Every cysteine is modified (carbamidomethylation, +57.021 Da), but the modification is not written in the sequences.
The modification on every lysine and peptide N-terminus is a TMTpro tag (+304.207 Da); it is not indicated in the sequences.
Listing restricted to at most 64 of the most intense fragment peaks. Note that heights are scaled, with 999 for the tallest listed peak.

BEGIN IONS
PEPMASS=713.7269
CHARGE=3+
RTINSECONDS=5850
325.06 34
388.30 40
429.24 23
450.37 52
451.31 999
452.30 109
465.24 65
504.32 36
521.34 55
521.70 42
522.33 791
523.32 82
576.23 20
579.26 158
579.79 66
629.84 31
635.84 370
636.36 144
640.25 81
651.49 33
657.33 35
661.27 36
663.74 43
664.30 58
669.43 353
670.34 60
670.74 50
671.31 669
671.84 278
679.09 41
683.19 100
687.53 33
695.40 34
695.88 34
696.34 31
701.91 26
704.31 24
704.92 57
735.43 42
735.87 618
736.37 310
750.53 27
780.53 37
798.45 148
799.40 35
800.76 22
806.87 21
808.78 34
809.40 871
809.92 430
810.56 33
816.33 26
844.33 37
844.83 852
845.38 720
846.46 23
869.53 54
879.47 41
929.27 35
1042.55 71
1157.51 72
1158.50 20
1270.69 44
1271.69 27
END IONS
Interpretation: NSM[Oxidation]YLLDLAEFAK (99%)
Mods: oxidation on M3
Formula: C85[13C]14H157N17[15N]4O28S
Calculated monoisotopic mass: 2138.1579 Da
Intensity explained: 66%
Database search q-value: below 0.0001
Protein: Uncharacterized protein (KY5_4213, A0A291QBZ8)
Location: 676-688
Observed mass: 2138.159 Da
Order not shown by the fragments: N1-Y4
Matched peaks:
- y1, 451.31
- y2, 522.33
- y3, 669.43
- y4, 798.45
- y5, 869.53
- b4, 816.33
- b6, 1042.55
- b7, 1157.51
- b7++, 579.26
- b8, 1270.69
- b8++, 635.84
- b9++, 671.31
- b10++, 735.87
- b11++, 809.40
- b12++, 844.83
- y2-H2O, 504.32
- y3-H2O, 651.49
- y4-H2O, 780.53
- y1 iso1, 452.30
- y2 iso1, 523.32
- y3 iso1, 670.34
- b7 iso1, 1158.50
- b8 iso1, 1271.69

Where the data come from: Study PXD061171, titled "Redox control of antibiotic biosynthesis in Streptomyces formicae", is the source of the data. Taxonomy: Streptomyces formicae. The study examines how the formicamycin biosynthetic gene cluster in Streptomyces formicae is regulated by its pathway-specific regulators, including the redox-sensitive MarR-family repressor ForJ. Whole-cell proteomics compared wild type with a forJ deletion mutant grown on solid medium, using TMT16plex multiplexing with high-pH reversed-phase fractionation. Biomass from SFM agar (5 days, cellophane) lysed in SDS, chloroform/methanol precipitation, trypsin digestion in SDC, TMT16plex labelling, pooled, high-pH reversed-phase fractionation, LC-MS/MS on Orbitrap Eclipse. Experimental condition: material: whole-cell biomass; medium: SFM agar; time: 5 days growth. The digestion used trypsin. Tandem mass spectra were obtained on Orbitrap Eclipse by means of CID fragmentation. The fragment scans are low resolution (about ±0.5 m/z).